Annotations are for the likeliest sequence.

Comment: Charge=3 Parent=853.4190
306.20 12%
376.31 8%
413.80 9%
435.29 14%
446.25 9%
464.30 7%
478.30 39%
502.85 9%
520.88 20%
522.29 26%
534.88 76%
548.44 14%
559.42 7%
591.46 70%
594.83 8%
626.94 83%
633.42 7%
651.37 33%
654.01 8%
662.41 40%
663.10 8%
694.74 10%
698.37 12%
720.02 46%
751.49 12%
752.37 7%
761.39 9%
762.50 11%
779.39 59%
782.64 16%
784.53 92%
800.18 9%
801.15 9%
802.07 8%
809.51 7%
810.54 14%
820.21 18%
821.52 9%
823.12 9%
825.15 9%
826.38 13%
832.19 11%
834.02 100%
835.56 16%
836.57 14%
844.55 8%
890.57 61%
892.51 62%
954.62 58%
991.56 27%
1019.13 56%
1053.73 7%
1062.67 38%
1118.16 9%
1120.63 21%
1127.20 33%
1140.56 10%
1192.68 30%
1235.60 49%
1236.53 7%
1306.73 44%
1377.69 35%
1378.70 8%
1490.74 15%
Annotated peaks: y_2 +MR at 306.20, y_3 +E at 435.29, y_4 +S at 522.29, y_5 +E at 651.37, y_6 +Q at 779.39, y_7 +L at 892.51, y_8 +V at 991.56, y_9 +E at 1120.63, y_10 +D at 1235.60, y_11 +A at 1306.73, y_12 +A at 1377.69, y_13 +L at 1490.74, b_2 +(tmt)-SM(ox) at 464.30, b_4 +PH at 698.37, b_5 +Q at 826.38, b_5^2 at 413.80, b_6^2 +E at 478.30, b_7^2 +I at 534.88, b_8^2 +L at 591.46, b_9^2 +A at 626.94, b_10^2 +A at 662.41, b_11^2 +D at 720.02, b_12^2 +E at 784.53, b_13^2 +V at 834.02, b_14^2 +L at 890.57, b_15^2 +Q at 954.62, b_16^2 +E at 1019.13, b_17^2 +S at 1062.67, b_18^2 +E at 1127.20, b_19^2 +M at 1192.68, y_5-18 at 633.42, y_6-18 at 761.39, b_2-18 at 446.25, b_5-17 at 809.51, b_13-18^2 at 825.15, b_17-18^2 at 1053.73, b_18-18^2 at 1118.16, y_10 isotope at 1236.53, y_12 isotope at 1378.70
Possible sequences:
1. (tmt)-SM(ox)PHQEILAADEVLQESEMR 0.99
Modifications: a TMT 6/10/11-plex tag on the N-terminus and oxidation on M2
Calculated monoisotopic mass: 2557.2355 Da
Error: -0.1 ppm
From protein: Zinc finger protein 148 (ZNF148, Q9UQR1)
Species: Homo sapiens

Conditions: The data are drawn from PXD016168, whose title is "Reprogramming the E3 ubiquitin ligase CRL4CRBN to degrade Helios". The sample was obtained from Homo sapiens. Sample details: run type: fraction series; strain: Jurkat; material: cells; health: T-cell acute lymphoblastic leukemia cell line; time: 4 hours; tmt channels: vehicle (DMSO) x3, ALV1 1 µM, ALV2 1 µM; fraction: 24. The digest was prepared with trypsin. The instrument was Orbitrap Fusion Lumos, and the fragmentation method was CID. Expect fragment mass errors of up to 0.5 m/z.